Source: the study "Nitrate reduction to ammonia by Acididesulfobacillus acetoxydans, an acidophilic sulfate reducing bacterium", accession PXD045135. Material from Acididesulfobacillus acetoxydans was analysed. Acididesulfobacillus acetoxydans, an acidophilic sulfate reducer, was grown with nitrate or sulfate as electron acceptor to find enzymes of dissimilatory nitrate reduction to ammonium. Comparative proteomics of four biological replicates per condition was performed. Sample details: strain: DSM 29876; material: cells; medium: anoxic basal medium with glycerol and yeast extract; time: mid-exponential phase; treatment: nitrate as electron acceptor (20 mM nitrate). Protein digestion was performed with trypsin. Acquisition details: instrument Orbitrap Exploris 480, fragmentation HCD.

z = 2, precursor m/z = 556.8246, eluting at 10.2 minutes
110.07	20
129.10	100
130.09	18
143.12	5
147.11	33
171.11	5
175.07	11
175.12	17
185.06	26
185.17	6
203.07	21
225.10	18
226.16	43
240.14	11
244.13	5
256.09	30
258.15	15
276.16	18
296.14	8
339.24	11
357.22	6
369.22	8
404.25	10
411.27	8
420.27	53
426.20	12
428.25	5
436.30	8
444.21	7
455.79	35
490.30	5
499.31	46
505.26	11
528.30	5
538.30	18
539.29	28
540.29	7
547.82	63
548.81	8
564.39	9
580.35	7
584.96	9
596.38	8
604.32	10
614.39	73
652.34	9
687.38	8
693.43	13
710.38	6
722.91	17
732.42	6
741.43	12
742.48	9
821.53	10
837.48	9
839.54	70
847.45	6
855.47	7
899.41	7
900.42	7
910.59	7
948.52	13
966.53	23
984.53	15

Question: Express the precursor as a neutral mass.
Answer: Multiplying (m/z − 1.00728) by 2 gives a neutral mass of 1111.635 Da.

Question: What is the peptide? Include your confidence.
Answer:
* DSAPKPIKEK: firm, 99%

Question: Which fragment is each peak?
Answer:
147.11 y1
276.16 y2
404.25 y3
614.39 y5
742.48 y6
839.54 y7
420.27 y7 2+
910.59 y8
455.79 y8 2+
499.31 y9 2+
203.07 b2
837.48 b8
966.53 b9
129.10 y1-H2O
130.09 y1-NH3
258.15 y2-H2O
596.38 y5-H2O
821.53 y7-H2O
411.27 y7-H2O 2+
490.30 y9-H2O 2+
185.06 b2-H2O
256.09 b3-H2O
948.52 b9-H2O
175.07 a2
547.82 prec-H2O 2+
226.16 int(PK)
339.24 int(KPI)
436.30 int(PKPI)
564.39 int(PKPIK)
693.43 int(PKPIKE)

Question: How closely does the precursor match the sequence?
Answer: Since the calculated m/z is 556.8191, the error works out to +9.8 ppm.